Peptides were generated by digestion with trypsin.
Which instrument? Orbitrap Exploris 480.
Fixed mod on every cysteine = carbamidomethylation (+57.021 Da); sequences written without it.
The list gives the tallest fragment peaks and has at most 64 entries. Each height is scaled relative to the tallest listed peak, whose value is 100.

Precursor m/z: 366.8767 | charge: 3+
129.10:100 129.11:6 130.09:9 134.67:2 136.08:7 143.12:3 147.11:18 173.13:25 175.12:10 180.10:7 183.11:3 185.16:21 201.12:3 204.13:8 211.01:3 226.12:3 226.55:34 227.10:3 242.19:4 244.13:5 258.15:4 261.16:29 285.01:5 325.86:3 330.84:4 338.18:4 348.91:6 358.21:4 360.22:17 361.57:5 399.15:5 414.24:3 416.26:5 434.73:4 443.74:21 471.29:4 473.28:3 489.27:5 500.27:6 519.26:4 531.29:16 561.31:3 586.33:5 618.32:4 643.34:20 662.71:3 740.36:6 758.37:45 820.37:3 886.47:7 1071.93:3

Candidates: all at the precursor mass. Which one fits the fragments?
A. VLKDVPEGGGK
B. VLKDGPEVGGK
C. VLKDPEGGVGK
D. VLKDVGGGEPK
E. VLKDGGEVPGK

B, peptide VLKDGPEVGGK.

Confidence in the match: 0.99
Fragment assignments: 129.10 y1-H2O | 130.09 y1-NH3 | 147.11 y1 | 185.16 a2 | 204.13 y2 | 227.10 int. PE | 242.19 int. LK | 244.13 y3-NH3 | 261.16 y3 | 360.22 y4 | 399.15 int. DGPE | 414.24 int. LKDG | 434.73 y9-H2O^2+ | 443.74 y9^2+ | 489.27 y5 | 500.27 y10^2+ | 586.33 y6 | 643.34 y7 | 740.36 y8-H2O | 758.37 y8 | 886.47 y9